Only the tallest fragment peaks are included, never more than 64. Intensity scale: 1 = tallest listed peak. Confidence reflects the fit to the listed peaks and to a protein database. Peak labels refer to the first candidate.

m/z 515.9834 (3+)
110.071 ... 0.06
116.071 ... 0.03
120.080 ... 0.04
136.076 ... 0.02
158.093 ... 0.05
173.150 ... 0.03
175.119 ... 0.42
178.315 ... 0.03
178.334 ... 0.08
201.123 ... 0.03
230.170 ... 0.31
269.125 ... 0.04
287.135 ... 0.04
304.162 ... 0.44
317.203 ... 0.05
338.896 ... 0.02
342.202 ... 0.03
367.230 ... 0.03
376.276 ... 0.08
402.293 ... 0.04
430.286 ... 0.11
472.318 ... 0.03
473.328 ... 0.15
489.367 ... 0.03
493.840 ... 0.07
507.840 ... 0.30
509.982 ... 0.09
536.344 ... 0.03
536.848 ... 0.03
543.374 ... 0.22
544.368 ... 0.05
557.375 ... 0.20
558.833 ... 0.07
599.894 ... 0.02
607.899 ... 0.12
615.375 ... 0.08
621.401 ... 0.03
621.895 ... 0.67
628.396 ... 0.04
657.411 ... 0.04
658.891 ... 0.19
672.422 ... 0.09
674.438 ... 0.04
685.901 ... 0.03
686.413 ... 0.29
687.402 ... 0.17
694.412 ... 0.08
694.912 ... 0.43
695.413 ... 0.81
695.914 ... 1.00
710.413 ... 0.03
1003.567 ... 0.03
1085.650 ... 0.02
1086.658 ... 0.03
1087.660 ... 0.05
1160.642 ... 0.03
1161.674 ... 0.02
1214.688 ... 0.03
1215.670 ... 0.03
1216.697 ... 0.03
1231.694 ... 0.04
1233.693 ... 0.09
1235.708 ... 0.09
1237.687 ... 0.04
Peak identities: 175.119 y1; 304.162 y2; 1003.567 y6; 558.833 y7^2; 615.375 y8^2; 317.203 b1; 430.286 b2; 543.374 b3; 657.411 b4; 507.840 b5^2; 557.375 b6^2; 621.895 b7^2; 686.413 b8^2; 158.093 y1-NH3; 287.135 y2-NH3; 402.293 a2; 509.982 prec-H2O^3; 230.170 whole tag
ID: (tmt)-SILNK(tmt)VEER
ID confidence: very strong
Molecular formula: C62[13C]8H122N16[15N]2O20; Precursor error: -0.5 ppm; Share of listed intensity explained: 44%; Observed mass: 1544.928 Da; Residues the ladder does not order: none

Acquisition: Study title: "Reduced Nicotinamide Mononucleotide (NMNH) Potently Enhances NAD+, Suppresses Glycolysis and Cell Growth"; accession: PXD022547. The sample material stems from Homo sapiens. Sample conditions: material: cultured cells. Proteolytic enzyme: trypsin. For these measurements the instrument was Orbitrap Fusion Lumos and fragmentation was done by HCD.